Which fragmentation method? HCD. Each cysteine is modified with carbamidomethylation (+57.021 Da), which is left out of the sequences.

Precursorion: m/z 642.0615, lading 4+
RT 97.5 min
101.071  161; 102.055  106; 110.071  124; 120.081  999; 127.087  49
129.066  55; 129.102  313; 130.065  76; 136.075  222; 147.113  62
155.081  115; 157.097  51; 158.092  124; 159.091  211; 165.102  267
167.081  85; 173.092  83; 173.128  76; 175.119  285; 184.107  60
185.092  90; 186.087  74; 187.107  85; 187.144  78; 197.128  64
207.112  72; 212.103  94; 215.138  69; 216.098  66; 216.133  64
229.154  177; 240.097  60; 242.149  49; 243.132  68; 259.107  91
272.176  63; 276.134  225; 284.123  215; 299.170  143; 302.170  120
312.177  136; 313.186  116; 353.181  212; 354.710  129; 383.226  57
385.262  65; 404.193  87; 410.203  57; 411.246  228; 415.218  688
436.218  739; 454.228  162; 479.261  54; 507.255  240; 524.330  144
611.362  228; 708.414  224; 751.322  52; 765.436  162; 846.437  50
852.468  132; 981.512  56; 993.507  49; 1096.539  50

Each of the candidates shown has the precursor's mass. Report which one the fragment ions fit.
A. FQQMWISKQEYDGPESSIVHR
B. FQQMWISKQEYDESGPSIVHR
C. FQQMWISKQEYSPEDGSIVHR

B
Tally of matched b and y ions: 9 for A, 13 for B and 8 for C.

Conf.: confident, 99%
Ions assigned: imm Q at 101.071; imm E at 102.055; imm H at 110.071; imm F at 120.081; internal-GP-CO at 127.087; imm Y at 136.075; internal-GP at 155.081; internal-PS-CO at 157.097; y1-NH3 at 158.092; imm W at 159.091; internal-PS-H2O at 167.081; y1 at 175.119; internal-PS at 185.092; internal-SK at 216.133; b2-NH3 at 259.107; b2 at 276.134; y2 at 312.177; y6^2 at 354.710; b3 at 404.193; y3 at 411.246; y4 at 524.330; y5 at 611.362; y6 at 708.414; y7 at 765.436; y8 at 852.468; y9 at 981.512; y10 at 1096.539